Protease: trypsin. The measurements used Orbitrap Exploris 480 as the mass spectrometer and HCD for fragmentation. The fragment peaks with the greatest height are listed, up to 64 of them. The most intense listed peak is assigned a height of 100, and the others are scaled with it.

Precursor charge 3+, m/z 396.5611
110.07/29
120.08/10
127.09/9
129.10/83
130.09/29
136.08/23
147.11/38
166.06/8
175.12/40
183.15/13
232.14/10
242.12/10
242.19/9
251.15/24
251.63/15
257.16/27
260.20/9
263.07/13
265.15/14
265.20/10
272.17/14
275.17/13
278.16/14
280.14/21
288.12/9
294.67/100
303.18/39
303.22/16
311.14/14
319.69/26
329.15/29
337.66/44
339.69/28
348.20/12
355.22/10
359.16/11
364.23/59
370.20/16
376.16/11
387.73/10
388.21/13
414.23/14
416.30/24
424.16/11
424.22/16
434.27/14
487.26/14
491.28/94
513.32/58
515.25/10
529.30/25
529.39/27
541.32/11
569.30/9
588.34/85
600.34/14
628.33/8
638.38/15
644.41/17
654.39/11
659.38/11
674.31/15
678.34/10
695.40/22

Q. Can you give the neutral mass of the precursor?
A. Result 1186.661 Da; calc: (m/z − 1.00728) × 3.

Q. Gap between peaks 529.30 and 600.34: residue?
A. Taking the difference yields 71.04, in agreement with alanine (A), residue mass 71.04.

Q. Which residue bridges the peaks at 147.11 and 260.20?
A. The gap amounts to 113.09; the matching residue is leucine or isoleucine (L/I) at residue mass 113.08.

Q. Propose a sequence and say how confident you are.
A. LKTADAPGSSIK, confident

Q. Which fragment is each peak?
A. 129.10 [y1-H2O], 130.09 [y1-NH3], 147.11 [y1], 242.12 [internal PGS], 242.19 [b2], 260.20 [y2], 265.15 [b5++], 288.12 [internal TAD], 294.67 [y6++], 329.15 [internal PGSS], 359.16 [internal TADA], 434.27 [y4], 491.28 [y5], 529.30 [b5], 588.34 [y6], 600.34 [b6], 659.38 [y7]